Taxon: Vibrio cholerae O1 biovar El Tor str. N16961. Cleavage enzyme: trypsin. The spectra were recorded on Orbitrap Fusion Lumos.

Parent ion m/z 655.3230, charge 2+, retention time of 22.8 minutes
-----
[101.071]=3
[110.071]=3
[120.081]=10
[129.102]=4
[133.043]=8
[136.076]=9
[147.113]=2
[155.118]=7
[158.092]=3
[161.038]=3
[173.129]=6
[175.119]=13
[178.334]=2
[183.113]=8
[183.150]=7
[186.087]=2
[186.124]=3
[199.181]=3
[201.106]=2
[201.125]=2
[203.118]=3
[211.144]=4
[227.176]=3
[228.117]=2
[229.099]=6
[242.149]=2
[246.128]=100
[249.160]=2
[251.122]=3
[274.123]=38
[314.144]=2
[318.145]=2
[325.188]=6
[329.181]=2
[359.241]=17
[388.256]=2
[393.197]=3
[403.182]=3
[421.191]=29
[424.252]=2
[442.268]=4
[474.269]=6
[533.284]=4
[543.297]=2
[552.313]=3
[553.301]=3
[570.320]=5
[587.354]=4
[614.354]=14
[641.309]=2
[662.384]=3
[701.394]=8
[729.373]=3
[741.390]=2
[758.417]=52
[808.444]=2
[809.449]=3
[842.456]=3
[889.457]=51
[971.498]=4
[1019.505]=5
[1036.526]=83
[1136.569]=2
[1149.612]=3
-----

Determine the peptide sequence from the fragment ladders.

Precursor m/z 655.3230, charge 2+, neutral mass 1308.631 Da.

Stepping through the y ions from the C-terminus, beginning from water plus a proton (19.018):
y1 175.119: +156.101 = R
y3 359.241: +184.122 = a gap that may be A + L/I (this step gives no order)
y4 474.269: +115.028 = D
y5 587.354: +113.085 = L/I
y6 701.394: +114.040 = N
y7 758.417: +57.023 = G
y8 889.457: +131.040 = M
y9 1036.526: +147.069 = F
y10 1149.612: +113.086 = L/I
Subtract the last y ion from the whole peptide (MH+): 160.03 = C(+57.02)

The b ions, taken from the N-terminus, build up from a proton (1.007):
b2 274.123: +273.116 = a gap that may be C(+57.02) + L/I, or S + W (this step gives no order)
b3 421.191: +147.068 = F

Putting the steps together: C[Carbamidomethyl]LFMGNLD[gap 184.122]R. This is not a full sequence. Each L may be isoleucine.

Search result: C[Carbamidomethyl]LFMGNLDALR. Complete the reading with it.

184.122 = AL (calculated 184.121)
Its calculated mass is 1308.632 Da, and the precursor gives 1308.631.

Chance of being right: 0.99
Peak annotations: a2 246.13 | y9 1036.53 | y7 758.42 | y8 889.46 | b2 274.12 | b3 421.19 | y3 359.24 | y1 175.12 | immonium F 120.08 | y6 701.39 | a1 133.04 | y4 474.27 | y9-NH3 1019.51 | y5 587.35 | a3 393.20 | y10 1149.61 | b3-H2O 403.18 | y1-NH3 158.09 | y7-NH3 741.39